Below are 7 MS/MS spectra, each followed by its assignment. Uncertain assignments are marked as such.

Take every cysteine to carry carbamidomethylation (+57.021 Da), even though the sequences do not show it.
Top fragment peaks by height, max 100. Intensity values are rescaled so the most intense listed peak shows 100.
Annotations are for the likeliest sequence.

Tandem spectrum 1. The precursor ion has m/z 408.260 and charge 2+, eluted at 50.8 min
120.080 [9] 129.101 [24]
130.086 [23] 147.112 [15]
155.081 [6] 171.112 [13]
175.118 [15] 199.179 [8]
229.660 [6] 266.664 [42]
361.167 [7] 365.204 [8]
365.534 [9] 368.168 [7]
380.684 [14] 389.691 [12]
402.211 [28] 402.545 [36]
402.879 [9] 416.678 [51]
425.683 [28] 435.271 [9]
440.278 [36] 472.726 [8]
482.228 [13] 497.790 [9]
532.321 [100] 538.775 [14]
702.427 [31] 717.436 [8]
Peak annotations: 120.080 = imm(F), 171.112 = b2, 175.118 = y1, 266.664 = y4++, 435.271 = y3, 532.321 = y4, 702.427 = y6
Putative peptide: LGLPIFR
Estimated confidence: 85%
Not ruled out: none
PTMs: none
Bonds covered: 5 of 6

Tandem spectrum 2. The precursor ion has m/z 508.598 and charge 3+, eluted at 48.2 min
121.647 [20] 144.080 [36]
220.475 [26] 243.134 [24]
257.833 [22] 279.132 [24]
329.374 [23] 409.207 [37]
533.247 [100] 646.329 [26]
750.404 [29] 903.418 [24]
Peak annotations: 243.134 = internal-EI, 409.207 = y3, 533.247 = b4, 646.329 = b5, 750.404 = y6
Putative peptide: NRFDLQEIVFDK
Estimated confidence: 90%
Not ruled out: none
PTMs: none
Bonds covered: 4 of 11

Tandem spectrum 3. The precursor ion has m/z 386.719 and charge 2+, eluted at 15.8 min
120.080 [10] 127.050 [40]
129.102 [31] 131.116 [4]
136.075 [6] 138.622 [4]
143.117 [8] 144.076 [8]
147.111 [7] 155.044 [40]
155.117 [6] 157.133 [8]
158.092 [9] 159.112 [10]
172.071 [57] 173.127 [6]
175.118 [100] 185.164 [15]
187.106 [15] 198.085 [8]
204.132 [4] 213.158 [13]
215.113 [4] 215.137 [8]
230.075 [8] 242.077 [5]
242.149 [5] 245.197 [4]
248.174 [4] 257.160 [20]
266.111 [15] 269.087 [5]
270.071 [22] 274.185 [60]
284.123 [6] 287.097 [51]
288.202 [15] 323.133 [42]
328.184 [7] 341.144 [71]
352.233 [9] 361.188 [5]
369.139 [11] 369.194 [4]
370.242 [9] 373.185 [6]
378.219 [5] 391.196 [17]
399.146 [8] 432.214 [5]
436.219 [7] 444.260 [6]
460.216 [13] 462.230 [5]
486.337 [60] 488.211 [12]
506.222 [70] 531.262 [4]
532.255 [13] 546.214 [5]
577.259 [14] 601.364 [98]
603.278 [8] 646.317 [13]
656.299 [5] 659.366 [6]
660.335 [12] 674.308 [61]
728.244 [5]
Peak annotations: no ion series assigned
Putative peptide: unidentified

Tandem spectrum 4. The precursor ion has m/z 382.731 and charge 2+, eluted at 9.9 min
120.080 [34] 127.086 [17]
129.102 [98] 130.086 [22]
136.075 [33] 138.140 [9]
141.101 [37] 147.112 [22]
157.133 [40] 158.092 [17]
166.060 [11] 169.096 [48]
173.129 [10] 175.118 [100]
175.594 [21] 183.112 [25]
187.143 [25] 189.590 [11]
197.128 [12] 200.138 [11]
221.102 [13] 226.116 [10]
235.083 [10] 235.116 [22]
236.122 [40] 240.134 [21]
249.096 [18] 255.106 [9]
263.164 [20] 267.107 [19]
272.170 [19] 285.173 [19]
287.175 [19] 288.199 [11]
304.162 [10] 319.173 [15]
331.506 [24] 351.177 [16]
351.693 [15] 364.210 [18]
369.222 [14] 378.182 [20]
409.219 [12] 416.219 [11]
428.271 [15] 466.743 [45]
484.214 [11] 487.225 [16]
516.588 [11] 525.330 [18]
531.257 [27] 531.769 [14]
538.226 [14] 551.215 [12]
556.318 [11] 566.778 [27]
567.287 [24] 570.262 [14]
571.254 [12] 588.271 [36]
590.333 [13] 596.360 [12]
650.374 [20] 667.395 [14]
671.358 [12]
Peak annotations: 141.101 = a2, 158.092 = y1-NH3, 169.096 = b2, 175.118 = y1, 272.170 = y2, 369.222 = y3, 590.333 = b6, 596.360 = y5
Putative peptide: APRAPPR
Estimated confidence: 25%
Not ruled out: none

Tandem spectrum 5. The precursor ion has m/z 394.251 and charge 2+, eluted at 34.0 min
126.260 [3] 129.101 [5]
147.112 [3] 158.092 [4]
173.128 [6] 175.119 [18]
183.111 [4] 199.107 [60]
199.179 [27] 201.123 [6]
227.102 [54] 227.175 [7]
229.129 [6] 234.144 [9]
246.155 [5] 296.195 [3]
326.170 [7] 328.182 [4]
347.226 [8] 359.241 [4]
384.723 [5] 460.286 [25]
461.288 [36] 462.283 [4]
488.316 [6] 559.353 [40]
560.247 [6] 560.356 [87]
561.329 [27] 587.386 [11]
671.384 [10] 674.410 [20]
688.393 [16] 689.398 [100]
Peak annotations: 129.101 = y1-H2O, 147.112 = y1, 199.179 = a2, 227.175 = b2, 234.144 = y2, 347.226 = y3, 561.329 = y5, 674.410 = y6
Putative peptide: LIVDLSK
Estimated confidence: 85%
Not ruled out: none
PTMs: none
Bonds covered: 5 of 6

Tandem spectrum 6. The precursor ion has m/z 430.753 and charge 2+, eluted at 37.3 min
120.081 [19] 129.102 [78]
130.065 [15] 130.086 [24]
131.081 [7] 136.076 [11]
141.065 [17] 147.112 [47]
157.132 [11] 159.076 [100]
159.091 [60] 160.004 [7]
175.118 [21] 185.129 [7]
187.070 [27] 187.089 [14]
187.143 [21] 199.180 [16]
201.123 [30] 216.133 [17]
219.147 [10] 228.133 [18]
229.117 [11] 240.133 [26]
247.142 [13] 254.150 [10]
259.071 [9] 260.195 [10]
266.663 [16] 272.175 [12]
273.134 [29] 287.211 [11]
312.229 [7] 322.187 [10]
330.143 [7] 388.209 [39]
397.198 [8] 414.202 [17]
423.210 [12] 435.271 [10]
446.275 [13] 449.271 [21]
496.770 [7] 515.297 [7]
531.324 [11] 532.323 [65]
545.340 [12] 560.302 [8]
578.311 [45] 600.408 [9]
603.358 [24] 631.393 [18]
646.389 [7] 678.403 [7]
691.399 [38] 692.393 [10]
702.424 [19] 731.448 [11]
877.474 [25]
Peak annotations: 120.081 = imm(F), 131.081 = a2, 141.065 = b2-H2O, 159.076 = b2, 175.118 = y1, 240.133 = b3-H2O, 266.663 = y4++, 435.271 = y3, 515.297 = y4-NH3, 532.323 = y4, 603.358 = y5, 702.424 = y6
Putative peptide: ASVAPFLR
Estimated confidence: 85%
Not ruled out: none
PTMs: none
Bonds covered: 5 of 7

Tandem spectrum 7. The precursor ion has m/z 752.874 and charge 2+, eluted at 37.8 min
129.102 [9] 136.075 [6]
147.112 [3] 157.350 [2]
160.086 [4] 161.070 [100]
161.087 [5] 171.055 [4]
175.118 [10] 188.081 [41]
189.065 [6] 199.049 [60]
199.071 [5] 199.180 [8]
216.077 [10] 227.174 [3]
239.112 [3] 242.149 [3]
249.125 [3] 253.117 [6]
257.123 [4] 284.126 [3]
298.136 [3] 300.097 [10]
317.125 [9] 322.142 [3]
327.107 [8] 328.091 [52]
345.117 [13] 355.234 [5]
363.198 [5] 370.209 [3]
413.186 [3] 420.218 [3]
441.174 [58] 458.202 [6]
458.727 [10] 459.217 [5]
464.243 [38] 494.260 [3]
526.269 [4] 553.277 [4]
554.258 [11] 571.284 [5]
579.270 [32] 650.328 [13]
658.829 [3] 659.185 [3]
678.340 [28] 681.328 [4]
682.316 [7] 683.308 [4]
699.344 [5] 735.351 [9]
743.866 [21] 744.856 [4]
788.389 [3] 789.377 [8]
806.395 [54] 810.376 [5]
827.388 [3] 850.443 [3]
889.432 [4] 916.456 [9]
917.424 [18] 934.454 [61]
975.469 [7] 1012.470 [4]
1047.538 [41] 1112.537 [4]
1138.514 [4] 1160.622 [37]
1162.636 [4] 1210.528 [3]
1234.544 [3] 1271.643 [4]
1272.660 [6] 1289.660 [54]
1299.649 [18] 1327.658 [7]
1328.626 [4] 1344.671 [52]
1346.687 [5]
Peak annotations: no ion series assigned
Putative peptide: unassigned

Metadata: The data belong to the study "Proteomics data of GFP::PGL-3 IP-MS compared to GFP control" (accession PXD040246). The sample originates from Caenorhabditis elegans. Conditions of this sample: material: embryos; treatment: heat stress (26 °C); extract: GFP-Trap immunoprecipitation. Digestion: trypsin. The fragmentation method was HCD, and the measurements were made on Orbitrap Exploris 480.